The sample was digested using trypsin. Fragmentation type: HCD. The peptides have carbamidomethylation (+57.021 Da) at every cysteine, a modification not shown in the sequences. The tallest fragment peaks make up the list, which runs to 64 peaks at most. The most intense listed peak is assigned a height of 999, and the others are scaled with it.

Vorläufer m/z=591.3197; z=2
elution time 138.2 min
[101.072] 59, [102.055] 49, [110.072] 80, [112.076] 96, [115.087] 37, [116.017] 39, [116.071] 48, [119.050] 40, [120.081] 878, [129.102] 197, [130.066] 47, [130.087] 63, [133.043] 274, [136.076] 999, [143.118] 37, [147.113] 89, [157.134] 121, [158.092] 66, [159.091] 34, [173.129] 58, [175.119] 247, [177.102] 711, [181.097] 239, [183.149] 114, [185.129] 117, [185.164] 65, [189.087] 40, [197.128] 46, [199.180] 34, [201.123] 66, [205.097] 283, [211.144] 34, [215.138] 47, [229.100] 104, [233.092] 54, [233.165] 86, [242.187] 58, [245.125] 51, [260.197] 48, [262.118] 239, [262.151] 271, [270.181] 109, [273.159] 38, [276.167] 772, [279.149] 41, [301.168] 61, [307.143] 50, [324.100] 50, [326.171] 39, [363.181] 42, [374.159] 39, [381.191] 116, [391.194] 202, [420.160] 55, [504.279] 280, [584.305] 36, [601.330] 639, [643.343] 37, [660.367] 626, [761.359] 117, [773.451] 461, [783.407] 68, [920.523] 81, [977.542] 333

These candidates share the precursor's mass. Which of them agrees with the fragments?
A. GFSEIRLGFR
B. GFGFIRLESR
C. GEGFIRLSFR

GFGFIRLESR, option B. Matches among the b and y ions: 4 for A, 10 for B and 2 for C.

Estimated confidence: fairly confident, 90%
Marked peaks:
mz,ion
102.055,immonium E
120.081,immonium F
158.092,y1-NH3
175.119,y1
177.102,a2
205.097,b2
245.125,y2-NH3
262.118,b3
262.151,y2
391.194,y3
504.279,y4
643.343,y5-NH3
660.367,y5
773.451,y6
920.523,y7
977.542,y8